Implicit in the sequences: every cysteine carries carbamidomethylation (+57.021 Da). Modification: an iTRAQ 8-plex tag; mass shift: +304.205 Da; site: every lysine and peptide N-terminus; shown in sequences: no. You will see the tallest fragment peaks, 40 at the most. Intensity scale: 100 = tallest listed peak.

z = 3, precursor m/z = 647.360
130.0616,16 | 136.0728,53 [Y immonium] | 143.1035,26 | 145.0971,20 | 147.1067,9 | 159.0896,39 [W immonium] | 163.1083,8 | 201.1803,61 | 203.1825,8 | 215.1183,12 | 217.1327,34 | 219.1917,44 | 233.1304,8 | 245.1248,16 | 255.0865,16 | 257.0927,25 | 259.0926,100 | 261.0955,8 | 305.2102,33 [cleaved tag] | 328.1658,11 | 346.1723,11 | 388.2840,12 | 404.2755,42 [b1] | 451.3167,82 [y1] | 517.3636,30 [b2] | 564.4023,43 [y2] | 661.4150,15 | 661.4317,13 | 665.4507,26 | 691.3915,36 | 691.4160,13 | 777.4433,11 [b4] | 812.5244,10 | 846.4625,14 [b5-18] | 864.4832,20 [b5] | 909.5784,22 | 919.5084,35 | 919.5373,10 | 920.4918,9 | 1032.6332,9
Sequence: VLMESWYYLK
Chance of being right: 99%
Chemical formula: C79[13C]14H142N18[15N]2O22S
Monoisotopic mass: 1939.0739 Da
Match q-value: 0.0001
Observed mass: 1939.058 Da
Order not shown by the fragments: M3-E4, W6-Y8

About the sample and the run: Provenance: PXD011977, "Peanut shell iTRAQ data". The sample is from Arachis hypogaea. Digested with trypsin. Source instrument: TripleTOF 5600.